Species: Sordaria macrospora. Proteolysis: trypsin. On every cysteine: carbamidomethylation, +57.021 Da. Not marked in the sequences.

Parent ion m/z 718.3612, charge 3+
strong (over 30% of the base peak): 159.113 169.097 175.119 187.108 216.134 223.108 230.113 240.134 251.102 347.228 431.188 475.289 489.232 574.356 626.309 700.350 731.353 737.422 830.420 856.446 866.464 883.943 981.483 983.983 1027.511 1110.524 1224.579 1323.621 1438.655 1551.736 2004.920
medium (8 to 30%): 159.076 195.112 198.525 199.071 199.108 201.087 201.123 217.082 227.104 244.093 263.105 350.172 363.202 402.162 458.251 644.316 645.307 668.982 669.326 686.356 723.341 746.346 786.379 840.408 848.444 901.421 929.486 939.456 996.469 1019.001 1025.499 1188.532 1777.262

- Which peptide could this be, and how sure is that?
  VSAESKLDVNEDEYVQSLK, 0.99

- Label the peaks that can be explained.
  b2 187.108
y8 981.483
a2 159.113
y7 866.464
y10 1224.579
y6 737.422
y18++ 1027.511
y5 574.356
y17++ 983.983
y12 1438.655
y4 475.289
y9 1110.524
y3 347.228
b8 830.420
y13 1551.736
y15++ 883.943
y11 1323.621
b2-H2O 169.097
b3-H2O 240.134
SK internal 216.134
b12++ 644.316
y16-H2O++ 939.456
y7-H2O 848.444
SL internal 201.123
b9 929.486
NE internal 244.093
y18-NH3++ 1019.001
ES internal 217.082
SA internal 159.076
ES-H2O internal 199.071
AE internal 201.087

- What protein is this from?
  Helicase C-terminal domain-containing protein (SMACR_04070, A0A8S8ZMF1), residues 622 to 640.

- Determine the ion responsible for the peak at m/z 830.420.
  The peak at m/z 830.420 is assigned to b8, which represents the first 8 residues (VSAESKLD), charge 1+.